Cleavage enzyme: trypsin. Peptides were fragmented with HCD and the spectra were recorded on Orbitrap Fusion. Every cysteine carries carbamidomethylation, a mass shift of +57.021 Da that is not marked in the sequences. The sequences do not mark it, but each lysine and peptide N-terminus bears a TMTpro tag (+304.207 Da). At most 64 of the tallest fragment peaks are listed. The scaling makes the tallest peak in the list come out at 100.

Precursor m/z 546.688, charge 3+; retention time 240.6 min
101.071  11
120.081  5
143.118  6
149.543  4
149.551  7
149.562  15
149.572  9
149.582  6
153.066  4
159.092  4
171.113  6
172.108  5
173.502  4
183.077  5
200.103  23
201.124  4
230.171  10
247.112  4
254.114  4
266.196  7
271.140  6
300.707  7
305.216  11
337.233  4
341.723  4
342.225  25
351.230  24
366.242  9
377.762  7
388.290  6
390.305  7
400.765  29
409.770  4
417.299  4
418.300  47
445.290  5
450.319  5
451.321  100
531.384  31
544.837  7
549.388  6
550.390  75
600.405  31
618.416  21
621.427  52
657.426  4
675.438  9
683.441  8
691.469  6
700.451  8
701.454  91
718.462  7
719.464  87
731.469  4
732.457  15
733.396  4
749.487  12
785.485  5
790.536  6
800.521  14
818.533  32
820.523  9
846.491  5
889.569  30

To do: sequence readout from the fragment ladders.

The neutral mass calculated from the precursor m/z 546.688 and charge 3+ is 1637.042 Da.

y ladder, starting at 19.018 for water plus a proton, read from the C-terminus:
y1 451.321: +432.303 = K(+304.21)
y2 550.390: +99.069 = V
y3 621.427: +71.037 = A
y4 749.487: +128.060 = Q
y5 820.523: +71.036 = A
From the final y ion to the whole peptide (MH+): 817.53 = an open gap

b ions read from the N-terminal end; the starting point is a proton (1.007):
b1 418.300: +417.293 = L/I with the terminal +304.21
b2 531.384: +113.084 = L/I
b3 618.416: +87.032 = S
b4 719.464: +101.048 = T
b5 818.533: +99.069 = V
b6 889.569: +71.036 = A

Answer: the peptide is LLSTVAQAVK, with calculated mass 1637.037 Da. The steps do not tell L from I, so the letters chosen there are not shown by the ladders.

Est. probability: 99%
Interpreted peaks: y1 451.321, b4-H2O 701.454, b4 719.464, y2 550.390, y3 621.427, b1 418.300, b5 818.533, b3-H2O 600.405, b2 531.384, b6 889.569, internal AQ 200.103, b3 618.416, y4-NH3 732.457, b5-H2O 800.521, y4 749.487, whole tag 305.216, immonium Q 101.071, y5 820.523, a1 390.305, internal VA-CO 143.118, a5 790.536, internal AQA 271.140, internal VA 171.113, a4 691.469, internal AQ-CO 172.108, internal LS 201.124